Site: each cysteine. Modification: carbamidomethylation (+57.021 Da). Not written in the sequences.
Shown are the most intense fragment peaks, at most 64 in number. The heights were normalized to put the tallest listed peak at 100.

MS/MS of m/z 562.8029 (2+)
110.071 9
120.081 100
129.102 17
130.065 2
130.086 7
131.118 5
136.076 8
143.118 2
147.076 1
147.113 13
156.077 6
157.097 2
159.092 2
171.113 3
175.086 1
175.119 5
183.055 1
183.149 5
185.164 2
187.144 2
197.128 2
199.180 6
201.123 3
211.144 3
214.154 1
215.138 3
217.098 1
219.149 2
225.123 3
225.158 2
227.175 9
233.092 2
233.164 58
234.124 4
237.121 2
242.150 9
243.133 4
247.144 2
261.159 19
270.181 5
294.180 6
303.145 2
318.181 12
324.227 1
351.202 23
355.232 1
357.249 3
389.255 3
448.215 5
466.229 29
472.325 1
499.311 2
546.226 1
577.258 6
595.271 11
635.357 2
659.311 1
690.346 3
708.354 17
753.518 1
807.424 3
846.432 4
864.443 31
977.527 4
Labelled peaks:
120.081: imm. F
129.102: y1-H2O
130.086: y1-NH3
143.118: internal LG-CO
147.113: y1
157.097: internal GV
171.113: internal LG
215.138: internal IE-CO
225.123: internal IE-H2O
233.164: a2
243.133: internal IE
261.159: b2
270.181: internal LGV
294.180: y2
318.181: b3
351.202: y3
448.215: y4-H2O
466.229: y4
577.258: y5-H2O
595.271: y5
690.346: y6-H2O
708.354: y6
807.424: y7
846.432: y8-H2O
864.443: y8
977.527: y9
Assignment: FLGVIEN(deam)GFK
Certainty: uncertain, 50%
Alternatives: FLGVLEN(deam)GFK (uncertain, 50%)
These differ only by I and L, which have the same mass.

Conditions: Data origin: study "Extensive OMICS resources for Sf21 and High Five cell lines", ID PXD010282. Organisms in this study: Spodoptera frugiperda and Trichoplusia ni. The sample: strain: Sf21; material: cells; extract: tryptic peptides, high pH reversed-phase prefractionated; method: MaxQuant Andromeda peak list, HCD FTMS. Digestion of the proteins employed trypsin. These are deconvoluted peaks, so an ion of higher charge, the precursor included, can appear at its 1+ m/z.